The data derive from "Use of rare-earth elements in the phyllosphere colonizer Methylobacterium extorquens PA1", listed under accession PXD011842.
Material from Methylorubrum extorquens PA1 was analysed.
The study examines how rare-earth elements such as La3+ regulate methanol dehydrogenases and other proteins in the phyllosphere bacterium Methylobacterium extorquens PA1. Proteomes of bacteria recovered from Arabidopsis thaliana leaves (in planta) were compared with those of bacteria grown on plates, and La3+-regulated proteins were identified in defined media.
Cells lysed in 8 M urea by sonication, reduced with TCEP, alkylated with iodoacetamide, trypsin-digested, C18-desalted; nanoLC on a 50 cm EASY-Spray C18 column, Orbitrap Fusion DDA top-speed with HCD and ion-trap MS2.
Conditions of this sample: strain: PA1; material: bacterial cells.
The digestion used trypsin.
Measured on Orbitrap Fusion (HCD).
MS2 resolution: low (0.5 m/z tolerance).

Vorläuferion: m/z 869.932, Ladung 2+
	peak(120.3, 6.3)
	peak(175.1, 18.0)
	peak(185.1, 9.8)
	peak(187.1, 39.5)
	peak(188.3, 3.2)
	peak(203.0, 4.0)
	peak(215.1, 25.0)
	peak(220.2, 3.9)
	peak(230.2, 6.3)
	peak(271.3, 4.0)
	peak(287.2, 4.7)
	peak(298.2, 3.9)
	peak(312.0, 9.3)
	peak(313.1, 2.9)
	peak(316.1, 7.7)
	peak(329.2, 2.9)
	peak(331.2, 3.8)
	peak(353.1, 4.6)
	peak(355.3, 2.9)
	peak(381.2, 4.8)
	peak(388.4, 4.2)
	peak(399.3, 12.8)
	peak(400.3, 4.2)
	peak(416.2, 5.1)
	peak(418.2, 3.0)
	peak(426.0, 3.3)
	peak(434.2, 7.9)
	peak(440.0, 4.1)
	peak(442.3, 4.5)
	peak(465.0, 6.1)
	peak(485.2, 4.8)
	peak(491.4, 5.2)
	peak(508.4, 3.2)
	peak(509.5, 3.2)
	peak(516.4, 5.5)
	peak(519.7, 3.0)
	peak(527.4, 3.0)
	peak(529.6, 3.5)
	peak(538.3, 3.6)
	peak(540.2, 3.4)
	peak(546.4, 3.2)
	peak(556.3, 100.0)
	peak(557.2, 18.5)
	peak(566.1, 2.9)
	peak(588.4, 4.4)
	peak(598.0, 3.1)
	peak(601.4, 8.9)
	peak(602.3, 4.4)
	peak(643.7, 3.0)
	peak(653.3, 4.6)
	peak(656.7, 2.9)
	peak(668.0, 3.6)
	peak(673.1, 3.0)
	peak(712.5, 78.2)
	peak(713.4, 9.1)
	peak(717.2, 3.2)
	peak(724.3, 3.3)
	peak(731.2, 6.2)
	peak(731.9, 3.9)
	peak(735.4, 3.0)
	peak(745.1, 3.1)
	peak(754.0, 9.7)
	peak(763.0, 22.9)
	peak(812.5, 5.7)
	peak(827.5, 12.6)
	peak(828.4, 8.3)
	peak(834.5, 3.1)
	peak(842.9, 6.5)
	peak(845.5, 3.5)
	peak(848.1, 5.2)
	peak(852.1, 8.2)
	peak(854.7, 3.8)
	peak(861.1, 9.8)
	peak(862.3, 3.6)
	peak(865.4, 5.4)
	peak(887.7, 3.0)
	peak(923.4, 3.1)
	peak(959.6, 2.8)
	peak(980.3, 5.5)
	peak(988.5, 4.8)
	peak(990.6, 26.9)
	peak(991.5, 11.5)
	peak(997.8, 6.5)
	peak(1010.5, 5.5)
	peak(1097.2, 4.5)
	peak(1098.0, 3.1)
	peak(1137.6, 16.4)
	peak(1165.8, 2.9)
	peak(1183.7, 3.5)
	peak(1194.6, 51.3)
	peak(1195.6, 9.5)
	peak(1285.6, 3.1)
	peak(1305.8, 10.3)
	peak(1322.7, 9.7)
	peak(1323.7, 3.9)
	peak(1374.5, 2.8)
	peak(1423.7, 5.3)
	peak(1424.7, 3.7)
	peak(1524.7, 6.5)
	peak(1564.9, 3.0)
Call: TLTTQGFYDGVPFHR
Conf.: near certain, 99%
Could also be: none found
Modified residues: none | Intensity explained: 63% | Backbone bonds with an ion: 10 of 14 | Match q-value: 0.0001 | Protein's organism: Methylorubrum extorquens
Ion assignments:
175.1	y1
187.1	a2
215.1	b2
298.2	b3-18
312.0	y2
399.3	b4-18
442.3	y3-17
527.4	b5-18
538.3	y4-18
556.3	y4
557.2	y4 isotope
712.5	y6 or y12(2+)
754.0	y13-18(2+)
763.0	y13(2+)
827.5	y7
828.4	y7 isotope
861.1	precursor-18(2+)
990.6	y8
991.5	y8 isotope
1010.5	b9-17
1137.6	y9
1183.7	b11
1194.6	y10
1195.6	y10 isotope
1322.7	y11
1323.7	y11 isotope
1423.7	y12
1424.7	y12 isotope
1524.7	y13
1564.9	b14